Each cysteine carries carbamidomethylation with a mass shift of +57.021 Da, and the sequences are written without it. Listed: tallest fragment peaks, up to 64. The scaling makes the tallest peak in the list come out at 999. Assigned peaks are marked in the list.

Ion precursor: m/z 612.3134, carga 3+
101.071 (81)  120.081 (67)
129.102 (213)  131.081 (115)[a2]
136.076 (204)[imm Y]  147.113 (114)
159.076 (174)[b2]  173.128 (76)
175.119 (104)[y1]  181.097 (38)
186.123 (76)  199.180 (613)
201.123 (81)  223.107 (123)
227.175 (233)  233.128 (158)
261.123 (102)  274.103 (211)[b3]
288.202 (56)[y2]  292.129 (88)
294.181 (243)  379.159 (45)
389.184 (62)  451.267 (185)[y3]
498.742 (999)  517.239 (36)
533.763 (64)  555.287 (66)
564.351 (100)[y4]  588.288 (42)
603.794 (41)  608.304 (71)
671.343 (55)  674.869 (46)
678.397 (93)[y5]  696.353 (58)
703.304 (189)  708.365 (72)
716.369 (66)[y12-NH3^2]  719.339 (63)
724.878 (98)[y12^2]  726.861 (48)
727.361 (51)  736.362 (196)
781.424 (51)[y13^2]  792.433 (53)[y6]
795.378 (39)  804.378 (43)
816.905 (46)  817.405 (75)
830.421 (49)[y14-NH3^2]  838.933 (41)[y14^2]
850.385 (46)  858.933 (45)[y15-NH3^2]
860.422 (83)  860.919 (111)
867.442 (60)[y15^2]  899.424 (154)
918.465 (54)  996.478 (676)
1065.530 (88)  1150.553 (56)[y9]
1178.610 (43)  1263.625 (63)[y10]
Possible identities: {"TGDLGKLDENNNLYIR": "99%"}
Theoretical neutral mass: 1833.9221 Da
Mass error: -2.0 ppm
Explained intensity: 23%
Bond coverage: 12 of 15
Precursor neutral mass: 1833.918 Da
Probably co-isolated: ILPYQQADFK, charge 2, m/z 611.83; its peaks: y1 = 147.113, b2 = 227.175, y2 = 294.181, y5 = 608.304, y6 = 736.362, y7 = 899.424, y8 = 996.478

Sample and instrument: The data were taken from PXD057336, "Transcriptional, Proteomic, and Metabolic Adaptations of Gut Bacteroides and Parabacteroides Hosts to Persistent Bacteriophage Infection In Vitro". Enzymatic digestion was performed using trypsin. The spectra come from Orbitrap Exploris 480, and fragmentation was by HCD.